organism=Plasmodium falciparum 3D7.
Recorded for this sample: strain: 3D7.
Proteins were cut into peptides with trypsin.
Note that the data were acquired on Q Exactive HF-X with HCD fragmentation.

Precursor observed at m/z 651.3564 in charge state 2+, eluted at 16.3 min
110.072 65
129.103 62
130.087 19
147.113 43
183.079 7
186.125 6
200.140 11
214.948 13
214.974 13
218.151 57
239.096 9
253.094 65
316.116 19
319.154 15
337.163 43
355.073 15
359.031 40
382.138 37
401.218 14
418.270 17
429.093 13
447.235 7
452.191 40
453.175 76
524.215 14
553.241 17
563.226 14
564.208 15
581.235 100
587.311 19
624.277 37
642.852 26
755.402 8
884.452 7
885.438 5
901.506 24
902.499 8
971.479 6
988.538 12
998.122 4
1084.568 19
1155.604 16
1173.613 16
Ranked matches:
  KGQSPKEESIAK, 99%
Theoretical neutral mass: 1300.6987 Da
Error: -0.3 ppm
Backbone bonds with an ion: 9 of 11
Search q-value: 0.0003
Protein: Small ribosomal subunit protein uS2 (RPS2, Q8IJD4)
Location: 5-16
Taxon: Plasmodium falciparum
Neutral mass: 1300.698 Da
Residues whose order the peaks leave open: P5-E7
Peak labels:
129.10: y1-H2O
130.09: y1-NH3
147.11: y1
186.13: b2
200.14: y2-H2O
218.15: y2
401.22: b4
418.27: y4
587.31: y11++
642.85: precursor-NH3++
755.40: b7
884.45: b8
901.51: y8
971.48: b9
988.54: y9
1084.57: b10
1155.60: b11
1173.61: y11